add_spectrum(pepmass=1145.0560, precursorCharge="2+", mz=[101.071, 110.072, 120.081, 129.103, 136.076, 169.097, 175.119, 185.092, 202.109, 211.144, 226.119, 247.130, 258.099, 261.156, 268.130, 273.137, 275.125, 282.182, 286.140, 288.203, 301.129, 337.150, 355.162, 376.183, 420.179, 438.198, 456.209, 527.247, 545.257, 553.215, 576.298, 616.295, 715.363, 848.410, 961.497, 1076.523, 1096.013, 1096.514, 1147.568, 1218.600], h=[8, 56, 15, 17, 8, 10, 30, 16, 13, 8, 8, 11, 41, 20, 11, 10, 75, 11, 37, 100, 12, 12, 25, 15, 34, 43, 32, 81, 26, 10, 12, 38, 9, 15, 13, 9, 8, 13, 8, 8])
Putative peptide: (ac)-AATSTAAVDQLAADLGNTSLDNK (confidence 90%)
Modifications: acetylation on the N-terminus; Monoisotopic mass: 2288.1132 Da; Explained intensity: 43%; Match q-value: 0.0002; Protein: Polyadenylate-binding protein, cytoplasmic and nuclear (pabp-1, Q7S6N6); Taxon: Neurospora crassa; Precursor neutral mass: 2288.097 Da; Order taken from the database: A1-A2, S4-A6, D9-L11, G16-T18, S19-L20, N22-K23
Fragment annotation: {"y2": 261.156, "y3": 376.183, "y5": 576.298, "y8": 848.410, "y9": 961.497, "y10": 1076.523, "y11": 1147.568, "y12": 1218.600, "b2": 185.092, "b3": 286.140, "b6": 545.257, "b7": 616.295, "b8": 715.363, "y1-H2O": 129.103, "b3-H2O": 268.130, "b4-H2O": 355.162, "b5-H2O": 456.209, "b6-H2O": 527.247, "Q immonium": 101.071}

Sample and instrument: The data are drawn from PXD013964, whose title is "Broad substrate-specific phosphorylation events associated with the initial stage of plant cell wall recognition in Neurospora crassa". Organism(s): Neurospora crassa. Experimental condition: strain: FGSC 2489; genotype: wild type; medium: Vogel's salts, pre-grown on 2% sucrose; treatment: glucomannodextrins; dose: 2 mM; time: 2 minute; extract: IMAC phosphopeptide enrichment. The digesting enzyme was trypsin. Which instrument? Q Exactive.